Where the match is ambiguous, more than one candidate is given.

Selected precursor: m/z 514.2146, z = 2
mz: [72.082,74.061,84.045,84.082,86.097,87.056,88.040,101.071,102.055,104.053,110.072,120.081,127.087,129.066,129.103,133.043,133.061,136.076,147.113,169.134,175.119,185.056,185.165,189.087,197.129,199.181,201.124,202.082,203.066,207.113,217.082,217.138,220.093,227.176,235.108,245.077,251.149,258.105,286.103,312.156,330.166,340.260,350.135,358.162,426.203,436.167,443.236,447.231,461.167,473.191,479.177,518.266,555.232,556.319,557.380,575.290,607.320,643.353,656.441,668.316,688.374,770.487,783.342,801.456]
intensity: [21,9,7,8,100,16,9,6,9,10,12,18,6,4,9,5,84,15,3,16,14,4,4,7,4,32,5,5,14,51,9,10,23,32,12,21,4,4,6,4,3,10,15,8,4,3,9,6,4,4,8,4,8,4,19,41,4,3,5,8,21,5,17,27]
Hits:
1) SFDELDTSN (99%)
Mods: none | Monoisotopic mass: 1026.4142 Da | Precursor mass error: +0.4 ppm | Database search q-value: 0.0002 | Residues the ladder does not order: S1-F2, D6-T7
Peaks accounted for: 74.061 imm(T) | 84.045 imm(E-18) | 86.097 imm(L/I) | 87.056 imm(N) | 88.040 imm(D) | 102.055 imm(E) | 120.081 imm(F) | 133.061 y1 | 202.082 y2-18 | 203.066 y2-17 | 207.113 a2 | 220.093 y2 | 235.108 b2 | 312.156 int(LDT-18) | 330.166 int(LDT) | 350.135 b3 | 358.162 int(DEL) | 436.167 y4 | 461.167 b4-18 | 473.191 int(DELD) | 479.177 b4

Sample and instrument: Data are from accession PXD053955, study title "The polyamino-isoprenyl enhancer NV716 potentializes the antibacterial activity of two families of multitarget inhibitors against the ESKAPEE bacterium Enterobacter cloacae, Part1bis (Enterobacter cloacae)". Source organism: Enterobacter cloacae. The peptides come from proteins digested with trypsin. Tandem mass spectra were obtained on Q Exactive Plus. These are deconvoluted peaks, so an ion of higher charge, the precursor included, can appear at its 1+ m/z.